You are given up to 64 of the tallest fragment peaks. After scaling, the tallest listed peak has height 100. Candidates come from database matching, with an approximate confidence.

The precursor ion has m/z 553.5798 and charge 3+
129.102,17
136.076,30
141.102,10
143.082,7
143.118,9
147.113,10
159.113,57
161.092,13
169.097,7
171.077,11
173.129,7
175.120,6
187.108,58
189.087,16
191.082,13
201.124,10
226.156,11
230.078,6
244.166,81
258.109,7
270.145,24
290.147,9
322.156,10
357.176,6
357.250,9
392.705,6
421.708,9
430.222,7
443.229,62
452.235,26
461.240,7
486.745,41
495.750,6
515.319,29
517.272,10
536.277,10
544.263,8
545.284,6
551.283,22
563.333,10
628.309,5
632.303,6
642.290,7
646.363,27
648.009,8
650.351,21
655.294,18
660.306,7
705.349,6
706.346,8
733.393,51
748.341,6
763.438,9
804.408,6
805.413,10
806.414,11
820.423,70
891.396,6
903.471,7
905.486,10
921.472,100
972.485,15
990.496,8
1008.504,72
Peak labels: y1-H2O = 129.102, imm(Y) = 136.076, y1 = 147.113, a2 = 322.156, y4 = 563.333, y10^2 = 655.294, y11^2 = 748.341
Suggested sequence: YWYDSEHDPYRK, probability 90%
Error: +0.9 ppm | Matched intensity: 8% | Backbone bonds with an ion: 4 of 11 | Source protein: Protein transport protein Sec16A (Sec16a, E9QAT4) | Species: Mus musculus | Measured neutral mass: 1657.718 Da | Residues whose order the peaks leave open: Y3-D8, P9-R11

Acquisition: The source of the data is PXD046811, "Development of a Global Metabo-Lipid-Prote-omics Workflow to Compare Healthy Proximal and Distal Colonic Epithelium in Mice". Sampled organism(s): Mus musculus. Sample conditions: genotype: wild type; health: healthy. Proteins were subjected to digestion with trypsin. Instrument: Q Exactive HF-X (fragmentation by HCD).